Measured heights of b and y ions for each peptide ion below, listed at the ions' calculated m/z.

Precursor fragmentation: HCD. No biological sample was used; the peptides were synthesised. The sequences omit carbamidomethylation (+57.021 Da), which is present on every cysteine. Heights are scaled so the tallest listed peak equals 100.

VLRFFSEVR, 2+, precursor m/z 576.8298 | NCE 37
175.1190 51 y1
213.1598 10 b2
274.1874 100 y2
369.2609 13 b3
403.2299 2 y3
440.2398 1 b7 2+
470.7536 7 y7 2+
490.2620 9 y4
516.3293 3 b4
527.2957 5 y8 2+
637.3304 16 y5
663.3977 5 b5
750.4297 10 b6
784.3988 36 y6
879.4723 64 b7
978.5407 6 b8

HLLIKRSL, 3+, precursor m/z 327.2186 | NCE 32
110.0706 95 H immonium
132.1019 6 y1
219.1339 2 y2
251.1503 100 b2
303.2103 4 b5 2+
308.7107 4 y5 2+
364.2343 36 b3
375.2350 35 y3
381.2609 5 b6 2+
477.3184 2 b4
503.3300 85 y4
616.4141 42 y5
729.4981 17 y6

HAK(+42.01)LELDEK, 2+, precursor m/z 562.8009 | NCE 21
147.1128 18 y1
209.1033 23 b2
276.1554 87 y2
379.2088 7 b3
504.2664 6 y4
621.3355 16 b5
746.3931 7 y6
849.4465 100 b7
916.4986 39 y7
978.4891 23 b8
987.5357 32 y8

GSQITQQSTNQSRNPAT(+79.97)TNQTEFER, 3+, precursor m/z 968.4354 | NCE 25
175.1190 6 y1
273.1194 25 b3
386.2034 20 b4
451.2299 8 y3
487.2511 16 b5
580.2725 9 y4
615.3097 8 b6
681.3203 7 y5
687.2903 21 y11 2+
708.8449 7 b13 2+
743.3682 17 b7
744.3118 5 y12 2+
765.8664 9 b14 2+
822.3623 5 y13 2+
830.4003 5 b8
849.9113 12 b16 2+
865.8783 15 y14 2+
923.4218 20 y7
986.9291 8 y16 2+
1024.4694 15 y8
1037.4529 21 y17 2+
1080.9689 59 y18 2+
1144.9982 25 y19 2+
1205.4834 9 y9
1209.0275 20 y20 2+
1227.0381 7 b22 2+
1259.5514 100 y21 2+
1316.0934 17 y22 2+

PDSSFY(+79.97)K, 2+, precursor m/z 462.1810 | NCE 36
147.1128 13 y1
213.0870 24 b2
300.1190 5 b3
387.1510 2 b4
390.1425 100 y2
537.2109 34 y3
624.2429 22 y4
711.2750 31 y5
826.3019 28 y6

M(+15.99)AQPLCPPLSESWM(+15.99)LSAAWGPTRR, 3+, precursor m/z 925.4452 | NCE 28
175.1190 4 y1
219.0798 16 b2
347.1384 52 b3
501.2674 1 y9 2+
557.2752 4 b5
717.3058 6 b6
767.8828 1 y13 2+
980.9885 5 y17 2+
1029.5149 59 y18 2+
1109.5303 19 y19 2+
1111.5275 1 b10
1114.6116 10 y10
1166.0723 5 y20 2+
1214.5986 100 y21 2+

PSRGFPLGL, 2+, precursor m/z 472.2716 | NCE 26
132.1019 25 y1
189.1234 68 y2
273.1452 13 b5 2+
302.2074 3 y3
321.6715 94 b6 2+
341.1932 3 b3
378.2136 36 b7 2+
398.2146 2 b4
399.2602 21 y4
406.7243 30 b8 2+
545.2831 56 b5
642.3358 4 b6
755.4199 100 b7
759.4512 2 y7
812.4413 47 b8
846.4832 7 y8

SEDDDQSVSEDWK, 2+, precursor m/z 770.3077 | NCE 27
147.1128 14 y1
217.0819 54 b2
332.1089 23 b3
333.1921 39 y2
447.1358 13 b4
448.2191 21 y3
562.1627 16 b5
577.2617 16 y4
662.2704 6 y11 2+
664.2937 100 y5
690.2213 11 b6
726.7917 2 y12 2+
763.3621 34 y6
777.2534 9 b7
850.3941 79 y7
876.3218 6 b8
963.3538 2 b9
978.4527 24 y8
1093.4796 24 y9
1207.4233 4 b11
1208.5066 25 y10
1323.5336 63 y11